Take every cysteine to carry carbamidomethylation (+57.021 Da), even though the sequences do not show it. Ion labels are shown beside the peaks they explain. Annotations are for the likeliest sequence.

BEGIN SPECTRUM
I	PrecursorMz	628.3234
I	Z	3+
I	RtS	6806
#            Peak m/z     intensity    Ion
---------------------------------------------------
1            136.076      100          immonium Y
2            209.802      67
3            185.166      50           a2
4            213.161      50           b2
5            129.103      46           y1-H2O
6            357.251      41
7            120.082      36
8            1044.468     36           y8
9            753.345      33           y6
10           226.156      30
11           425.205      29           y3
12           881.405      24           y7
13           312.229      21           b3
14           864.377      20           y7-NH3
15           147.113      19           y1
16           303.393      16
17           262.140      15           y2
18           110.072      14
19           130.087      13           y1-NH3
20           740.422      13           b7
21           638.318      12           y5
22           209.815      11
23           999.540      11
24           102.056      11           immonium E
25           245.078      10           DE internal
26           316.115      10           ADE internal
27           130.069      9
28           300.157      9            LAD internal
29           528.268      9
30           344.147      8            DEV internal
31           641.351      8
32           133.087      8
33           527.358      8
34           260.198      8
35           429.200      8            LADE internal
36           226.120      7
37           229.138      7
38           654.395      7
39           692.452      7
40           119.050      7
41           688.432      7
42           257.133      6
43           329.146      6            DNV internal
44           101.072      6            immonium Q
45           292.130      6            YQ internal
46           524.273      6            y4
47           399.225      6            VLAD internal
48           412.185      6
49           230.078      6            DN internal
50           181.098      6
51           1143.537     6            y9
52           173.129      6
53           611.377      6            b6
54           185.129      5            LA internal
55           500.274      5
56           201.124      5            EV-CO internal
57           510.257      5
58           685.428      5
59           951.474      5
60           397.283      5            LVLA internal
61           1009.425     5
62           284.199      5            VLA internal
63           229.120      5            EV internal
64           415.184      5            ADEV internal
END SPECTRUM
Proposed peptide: VLVLADEVYQDNVYDK
Chance of being right: 99%
Modifications: none
Formula: C85H131N19O29
Monoisotopic mass: 1881.9360 Da
Mass error: +6.6 ppm
Share of listed intensity explained: 62%
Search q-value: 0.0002
Source protein: alanine transaminase (Alat, Q9VYD9)
Residues: 347-362
Organism: Drosophila melanogaster
Measured neutral mass: 1881.948 Da

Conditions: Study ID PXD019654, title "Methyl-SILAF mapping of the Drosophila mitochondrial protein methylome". Material from Drosophila melanogaster was analysed. The sample was digested using trypsin. Fragmentation mode: HCD.